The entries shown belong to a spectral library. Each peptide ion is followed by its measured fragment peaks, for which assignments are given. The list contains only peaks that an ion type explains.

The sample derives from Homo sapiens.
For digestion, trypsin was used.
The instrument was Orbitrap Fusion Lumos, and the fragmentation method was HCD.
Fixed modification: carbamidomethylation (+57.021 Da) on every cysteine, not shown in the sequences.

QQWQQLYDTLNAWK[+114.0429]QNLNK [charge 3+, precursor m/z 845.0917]
159.091	75	imm W
239.113	21	b2-H2O+
240.098	34	b2-NH3+
257.125	53	b2+
261.156	46	y2+
315.147	45	internal QW
426.179	48	b3-NH3+
443.205	39	b3+
488.286	31	y4+
522.786	23	y7++
558.302	30	y8++
616.339	59	y5+
681.314	21	b5-H2O+
682.304	29	b5-NH3+
699.324	35	b5+
794.396	28	b6-H2O+
795.390	53	b6-NH3+
858.482	75	y6+
1044.560	100	y7+
1115.595	51	y8+
1229.633	83	y9+
1443.765	23	y11+
Conf.: 0.99

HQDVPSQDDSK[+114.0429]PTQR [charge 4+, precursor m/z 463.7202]
175.119	10	y1+
251.142	10	y4++
266.124	13	b2+
303.175	6	y2+
363.142	6	b3-H2O+
381.152	44	b3+
404.228	12	y3+
452.229	14	a4+
480.222	69	b4+
483.269	13	y4-H2O+
501.280	100	y4+
664.313	6	b6+
686.823	6	y11++
743.419	8	y5+
830.450	7	y6+
945.470	8	y7+
1060.499	8	y8+
Conf.: 0.99